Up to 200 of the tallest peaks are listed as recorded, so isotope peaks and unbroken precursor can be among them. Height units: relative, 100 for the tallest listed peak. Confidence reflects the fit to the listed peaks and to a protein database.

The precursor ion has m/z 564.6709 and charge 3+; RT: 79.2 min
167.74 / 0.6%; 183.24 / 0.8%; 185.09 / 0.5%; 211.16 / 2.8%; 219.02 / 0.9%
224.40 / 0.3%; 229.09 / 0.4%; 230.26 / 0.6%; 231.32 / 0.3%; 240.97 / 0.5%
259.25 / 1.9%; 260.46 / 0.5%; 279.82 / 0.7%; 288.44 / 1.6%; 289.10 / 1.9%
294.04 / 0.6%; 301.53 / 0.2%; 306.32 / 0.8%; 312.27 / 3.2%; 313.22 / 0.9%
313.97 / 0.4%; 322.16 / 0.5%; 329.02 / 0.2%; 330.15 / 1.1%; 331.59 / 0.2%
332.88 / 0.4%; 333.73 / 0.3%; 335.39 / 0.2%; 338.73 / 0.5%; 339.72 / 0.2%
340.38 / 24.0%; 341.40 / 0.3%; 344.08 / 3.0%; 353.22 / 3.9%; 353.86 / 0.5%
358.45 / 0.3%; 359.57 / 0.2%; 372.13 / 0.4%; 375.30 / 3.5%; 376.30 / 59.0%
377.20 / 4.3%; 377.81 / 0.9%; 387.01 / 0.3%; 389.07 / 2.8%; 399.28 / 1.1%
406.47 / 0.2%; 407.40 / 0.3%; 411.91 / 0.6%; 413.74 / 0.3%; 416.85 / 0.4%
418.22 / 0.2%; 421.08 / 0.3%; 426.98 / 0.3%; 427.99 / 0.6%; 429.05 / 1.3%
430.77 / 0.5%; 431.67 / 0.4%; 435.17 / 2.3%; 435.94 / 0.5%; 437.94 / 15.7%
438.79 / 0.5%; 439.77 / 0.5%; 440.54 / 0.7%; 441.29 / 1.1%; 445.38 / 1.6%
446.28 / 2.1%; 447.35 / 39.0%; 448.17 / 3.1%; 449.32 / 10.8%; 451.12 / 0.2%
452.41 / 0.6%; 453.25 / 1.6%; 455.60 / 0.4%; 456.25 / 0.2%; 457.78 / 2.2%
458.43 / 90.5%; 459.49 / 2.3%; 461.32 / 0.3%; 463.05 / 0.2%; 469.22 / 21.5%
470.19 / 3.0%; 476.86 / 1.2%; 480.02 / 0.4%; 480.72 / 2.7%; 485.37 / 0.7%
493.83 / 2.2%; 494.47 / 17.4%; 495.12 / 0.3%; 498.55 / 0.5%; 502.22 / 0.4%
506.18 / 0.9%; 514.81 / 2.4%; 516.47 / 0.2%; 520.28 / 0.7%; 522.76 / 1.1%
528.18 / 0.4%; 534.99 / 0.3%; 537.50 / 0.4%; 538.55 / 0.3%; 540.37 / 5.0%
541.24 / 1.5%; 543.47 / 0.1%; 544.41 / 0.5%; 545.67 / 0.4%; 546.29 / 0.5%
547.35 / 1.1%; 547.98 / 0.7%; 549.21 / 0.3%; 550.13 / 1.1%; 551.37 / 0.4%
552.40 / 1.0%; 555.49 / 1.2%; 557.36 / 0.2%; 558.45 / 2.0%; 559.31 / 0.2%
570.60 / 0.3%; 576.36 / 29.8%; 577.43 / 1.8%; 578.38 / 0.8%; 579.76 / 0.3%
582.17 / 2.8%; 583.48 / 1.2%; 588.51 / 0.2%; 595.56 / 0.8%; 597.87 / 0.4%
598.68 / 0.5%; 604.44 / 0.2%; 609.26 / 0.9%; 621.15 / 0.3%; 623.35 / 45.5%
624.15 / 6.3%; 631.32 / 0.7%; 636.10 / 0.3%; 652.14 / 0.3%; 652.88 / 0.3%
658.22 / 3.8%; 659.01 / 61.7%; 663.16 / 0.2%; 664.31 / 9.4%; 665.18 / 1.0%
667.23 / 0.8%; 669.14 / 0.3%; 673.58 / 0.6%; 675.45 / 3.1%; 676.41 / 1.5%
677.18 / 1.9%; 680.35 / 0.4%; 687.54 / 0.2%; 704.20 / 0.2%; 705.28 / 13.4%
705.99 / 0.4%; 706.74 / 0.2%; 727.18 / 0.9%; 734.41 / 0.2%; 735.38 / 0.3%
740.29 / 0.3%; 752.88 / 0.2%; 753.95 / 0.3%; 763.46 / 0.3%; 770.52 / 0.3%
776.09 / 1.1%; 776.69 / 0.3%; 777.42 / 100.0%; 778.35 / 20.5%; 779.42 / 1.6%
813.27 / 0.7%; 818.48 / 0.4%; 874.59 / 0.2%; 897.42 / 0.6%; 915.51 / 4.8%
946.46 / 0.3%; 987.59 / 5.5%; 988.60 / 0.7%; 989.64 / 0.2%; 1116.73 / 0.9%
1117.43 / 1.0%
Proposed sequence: [TMT6plex]-TSFVLPLEEAK[TMT6plex]
Est. probability: 99%
Mods: a TMT 6/10/11-plex tag on the N-terminus and a TMT 6/10/11-plex tag on K11
Chemical formula: C73[13C]8H132N14[15N]2O22
Error: -0.1 ppm
Intensity explained: 75%
Bonds covered: 7 of 10
Order not fixed by the main ion series: T1-V4
Identified fragments: b5 (777.42), y6++ (458.43), b10++ (659.01), y1 (376.30), b9++ (623.35), y2 (447.35), y3 (576.36), b5 isotope (778.35), b7++ (494.47), b6++ (437.94), y4 (705.28), y6-H2O++ (449.32), b4 (664.31), b7 (987.59), y6 (915.51), y1 isotope (377.20), y4++ (353.22), y2 isotope (448.17), y7++ (514.81), y3 isotope (577.43), b4 isotope (665.18), b7 isotope (988.60)

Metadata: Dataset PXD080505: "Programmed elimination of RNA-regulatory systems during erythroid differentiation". The study covers Homo sapiens and Mus musculus. Sorted reticulocytes lysed in urea, reduced/alkylated, chloroform-methanol precipitated, Trypsin/LysC digested, TMT labeled, pooled, basic pH reversed-phase fractionated (12 fractions), nanoLC on Accucore C18, Orbitrap Lumos/Ascend with FAIMS in SPS-MS3 mode. Conditions of this sample: material: sorted blood reticulocytes; method: TMT multiplexed, SPS-MS3 with FAIMS; fraction: BPRP fraction 10. Peptides were produced with trypsin as the protease. These are CID spectra. Fragment masses are of low resolution, good to about 0.5 m/z.